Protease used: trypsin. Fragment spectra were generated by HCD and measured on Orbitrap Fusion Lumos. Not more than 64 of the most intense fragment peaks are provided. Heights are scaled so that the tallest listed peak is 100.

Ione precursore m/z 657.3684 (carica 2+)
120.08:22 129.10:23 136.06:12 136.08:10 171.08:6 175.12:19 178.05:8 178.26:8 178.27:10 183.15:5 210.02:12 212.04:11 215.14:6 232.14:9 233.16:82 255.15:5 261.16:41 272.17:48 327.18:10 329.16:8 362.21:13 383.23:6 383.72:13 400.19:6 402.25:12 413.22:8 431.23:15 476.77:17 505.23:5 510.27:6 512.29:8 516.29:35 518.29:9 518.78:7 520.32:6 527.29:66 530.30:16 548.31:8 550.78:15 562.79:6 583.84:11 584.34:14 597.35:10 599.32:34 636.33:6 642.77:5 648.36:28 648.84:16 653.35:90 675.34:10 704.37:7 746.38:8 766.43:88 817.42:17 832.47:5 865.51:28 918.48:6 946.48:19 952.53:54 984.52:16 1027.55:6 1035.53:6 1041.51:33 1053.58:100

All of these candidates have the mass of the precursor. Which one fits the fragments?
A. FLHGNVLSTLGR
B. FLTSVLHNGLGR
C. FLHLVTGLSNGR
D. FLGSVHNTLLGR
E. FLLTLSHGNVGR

FLTSVLHNGLGR, labeled B.

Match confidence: 99%
Fragment assignments: 120.08 imm F, 175.12 y1, 215.14 internal-LT, 232.14 y2, 233.16 a2, 261.16 b2, 327.18 y6²⁺, 362.21 b3, 383.72 y7²⁺, 402.25 y4, 431.23 b4-H2O, 476.77 y9²⁺, 516.29 y5, 518.29 y10-H2O²⁺, 518.78 y10-NH3²⁺, 520.32 a5, 527.29 y10²⁺, 530.30 b5-H2O, 548.31 b5, 583.84 y11²⁺, 584.34 y11²⁺ isotope, 636.33 y6-NH3, 648.36 p-H2O²⁺, 653.35 y6, 766.43 y7, 865.51 y8, 952.53 y9, 1053.58 y10
Probable second peptide in the scan: RAGNVVYGEPIAAGLGTDGR (3+), giving 597.35 b6, 675.34 y7, 746.38 y8, 817.42 y9, 946.48 b9, 1027.55 y11